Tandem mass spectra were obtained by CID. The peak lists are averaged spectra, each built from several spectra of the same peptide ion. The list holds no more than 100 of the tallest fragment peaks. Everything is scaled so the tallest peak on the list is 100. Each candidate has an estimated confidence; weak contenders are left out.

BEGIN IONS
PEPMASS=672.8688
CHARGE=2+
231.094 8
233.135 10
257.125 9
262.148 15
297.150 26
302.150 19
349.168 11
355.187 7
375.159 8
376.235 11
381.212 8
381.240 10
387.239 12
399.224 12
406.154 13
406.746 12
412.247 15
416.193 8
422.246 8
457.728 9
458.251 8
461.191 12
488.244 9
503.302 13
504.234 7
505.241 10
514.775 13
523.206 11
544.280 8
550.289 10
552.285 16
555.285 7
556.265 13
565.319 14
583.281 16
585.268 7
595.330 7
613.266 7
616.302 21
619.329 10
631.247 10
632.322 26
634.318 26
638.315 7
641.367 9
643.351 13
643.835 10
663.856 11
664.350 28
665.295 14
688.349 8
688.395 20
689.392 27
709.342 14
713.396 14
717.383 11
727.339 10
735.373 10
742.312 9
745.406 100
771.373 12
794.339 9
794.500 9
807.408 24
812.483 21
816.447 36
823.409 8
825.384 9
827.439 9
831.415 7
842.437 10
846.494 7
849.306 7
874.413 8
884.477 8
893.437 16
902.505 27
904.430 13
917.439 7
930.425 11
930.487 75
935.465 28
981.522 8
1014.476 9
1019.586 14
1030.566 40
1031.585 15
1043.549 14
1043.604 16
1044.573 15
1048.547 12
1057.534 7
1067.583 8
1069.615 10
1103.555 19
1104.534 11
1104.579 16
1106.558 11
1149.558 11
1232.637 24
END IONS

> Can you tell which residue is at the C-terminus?
R = arginine.

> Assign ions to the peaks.
745.406  y6
930.487  y8
816.447  y7
664.350  precursor-NH3(2+)
632.322  y5
302.150  b3
583.281  b6-NH3
412.247  int. INAL
262.148  y2
713.396  b7
663.856  precursor-H2O(2+)
842.437  b8
416.193  int. GMIN

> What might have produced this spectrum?
IGMINALEQLSR (confident)

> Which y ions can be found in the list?
y2, y5, y6, y7 and y8.